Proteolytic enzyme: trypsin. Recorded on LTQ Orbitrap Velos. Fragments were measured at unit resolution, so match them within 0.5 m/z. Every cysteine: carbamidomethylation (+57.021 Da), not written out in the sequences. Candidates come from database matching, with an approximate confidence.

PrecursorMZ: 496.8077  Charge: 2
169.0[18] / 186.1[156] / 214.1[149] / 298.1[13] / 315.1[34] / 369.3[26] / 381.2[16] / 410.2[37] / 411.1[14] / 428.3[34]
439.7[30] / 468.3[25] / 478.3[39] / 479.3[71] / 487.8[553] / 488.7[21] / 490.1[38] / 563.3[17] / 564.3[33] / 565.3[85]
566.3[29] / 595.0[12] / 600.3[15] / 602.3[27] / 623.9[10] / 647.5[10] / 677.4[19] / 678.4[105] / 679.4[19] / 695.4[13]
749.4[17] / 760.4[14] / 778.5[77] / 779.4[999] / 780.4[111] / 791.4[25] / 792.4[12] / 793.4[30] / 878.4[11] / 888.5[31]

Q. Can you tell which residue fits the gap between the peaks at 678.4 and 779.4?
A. The difference is 101.0, which corresponds to threonine (T), residue mass 101.0.

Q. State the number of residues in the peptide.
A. 9 residues.

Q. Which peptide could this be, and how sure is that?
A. NVTLPAVFK[+4.0251] - 0.99

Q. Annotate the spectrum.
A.
186.1  a2
214.1  b2
315.1  b3
410.2  b4-H2O
428.3  b4
439.7  y8^2+
468.3  y4
487.8  p-H2O^2+
565.3  y5
566.3  y5 isotope
677.4  b7-H2O
678.4  y6
679.4  y6 isotope
695.4  b7
779.4  y7
780.4  y7 isotope